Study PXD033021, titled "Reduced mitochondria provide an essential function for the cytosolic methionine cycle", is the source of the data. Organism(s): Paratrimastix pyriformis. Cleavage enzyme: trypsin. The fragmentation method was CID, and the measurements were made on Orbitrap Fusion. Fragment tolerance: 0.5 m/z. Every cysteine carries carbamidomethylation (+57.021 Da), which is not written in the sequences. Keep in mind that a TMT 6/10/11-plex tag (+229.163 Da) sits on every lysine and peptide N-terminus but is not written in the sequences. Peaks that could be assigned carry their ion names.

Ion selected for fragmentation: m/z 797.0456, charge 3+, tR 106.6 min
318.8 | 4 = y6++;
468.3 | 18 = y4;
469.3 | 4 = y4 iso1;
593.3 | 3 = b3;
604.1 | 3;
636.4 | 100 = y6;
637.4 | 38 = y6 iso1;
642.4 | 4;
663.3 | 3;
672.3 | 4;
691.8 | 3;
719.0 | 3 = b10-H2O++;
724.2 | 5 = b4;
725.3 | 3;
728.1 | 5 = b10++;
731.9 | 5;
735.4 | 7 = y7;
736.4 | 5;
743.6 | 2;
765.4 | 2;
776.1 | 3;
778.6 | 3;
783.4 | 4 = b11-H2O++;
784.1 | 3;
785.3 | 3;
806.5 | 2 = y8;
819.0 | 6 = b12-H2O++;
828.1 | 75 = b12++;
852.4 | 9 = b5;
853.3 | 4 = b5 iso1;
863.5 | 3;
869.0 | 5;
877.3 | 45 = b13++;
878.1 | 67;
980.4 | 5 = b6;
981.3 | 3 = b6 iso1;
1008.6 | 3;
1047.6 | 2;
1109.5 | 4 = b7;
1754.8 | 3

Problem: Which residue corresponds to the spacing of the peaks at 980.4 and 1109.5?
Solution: Taking the difference yields 129.1, in agreement with glutamate (E), residue mass 129.0.

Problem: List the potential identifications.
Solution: {"FDTMQQEDDDEAVPAPPVR": "secure"}

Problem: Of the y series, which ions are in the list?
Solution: y4, y6, y7 and y8.